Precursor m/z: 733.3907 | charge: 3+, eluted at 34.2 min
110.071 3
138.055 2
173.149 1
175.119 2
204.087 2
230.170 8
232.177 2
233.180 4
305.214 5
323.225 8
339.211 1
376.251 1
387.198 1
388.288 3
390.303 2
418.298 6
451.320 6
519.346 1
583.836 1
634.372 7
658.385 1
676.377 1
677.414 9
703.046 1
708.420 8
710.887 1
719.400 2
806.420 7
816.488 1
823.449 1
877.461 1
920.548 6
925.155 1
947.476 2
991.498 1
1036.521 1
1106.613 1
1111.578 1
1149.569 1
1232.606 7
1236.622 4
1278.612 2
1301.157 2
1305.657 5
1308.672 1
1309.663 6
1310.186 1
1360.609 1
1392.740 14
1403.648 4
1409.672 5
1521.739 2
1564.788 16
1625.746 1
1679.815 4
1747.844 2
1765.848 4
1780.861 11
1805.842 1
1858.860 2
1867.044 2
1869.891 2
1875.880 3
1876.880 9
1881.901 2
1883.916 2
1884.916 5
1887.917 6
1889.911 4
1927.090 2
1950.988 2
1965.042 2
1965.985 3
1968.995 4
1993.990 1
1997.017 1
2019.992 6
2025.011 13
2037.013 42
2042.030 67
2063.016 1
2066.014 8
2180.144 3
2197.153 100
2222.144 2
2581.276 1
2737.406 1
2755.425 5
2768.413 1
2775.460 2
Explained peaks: 451.320 [y1 +K[TMTpro]], 677.414 [y3 +PE], 339.211 [y3(2+)], 920.548 [y5 +SR], 1106.613 [y7 +GE], 1392.740 [y10 +ANT], 1564.788 [y12 +GD], 1679.815 [y13 +D], 1780.861 [y14 +T], 418.298 [b1 +[TMTpro]-L], 519.346 [b2 +T], 634.372 [b3 +D], 806.420 [b5 +GD], 877.461 [b6 +A], 991.498 [b7 +N], 1149.569 [b9 +TG], 1278.612 [b10 +E], 1521.739 [b12 +SR], 1747.844 [b14 +PE], 816.488 [y4-NH3], 390.303 [a1], 305.214 [intact tag]
Best match: [TMTpro]-LTDGDANTGESRPEK[TMTpro] 0.99
Modified residues: a TMTpro tag on the N-terminus and a TMTpro tag on K15
Formula: C79[13C]14H154N22[15N]4O34
Monoisotopic mass: 2197.1472 Da
Share of listed intensity explained: 21%
Backbone bonds with an ion: 11 of 14
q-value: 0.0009
Source protein: Inter-alpha-trypsin inhibitor heavy chain H3 (Itih3, Q63416)
Species: Rattus norvegicus
Peptide ends: one end was not made by the enzyme
Residues whose order the peaks leave open: G4-D5, S11-R12, P13-E14

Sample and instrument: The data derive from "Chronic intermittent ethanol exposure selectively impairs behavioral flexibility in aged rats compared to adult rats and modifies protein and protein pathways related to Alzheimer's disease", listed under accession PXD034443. Sample origin: Rattus norvegicus. Sample details: material: hippocampus; time: young adult (8 weeks old at start); tmt mix: ethanol gavage and water gavage rats; fraction: 17. Protease: trypsin. Acquisition was done on Q Exactive HF.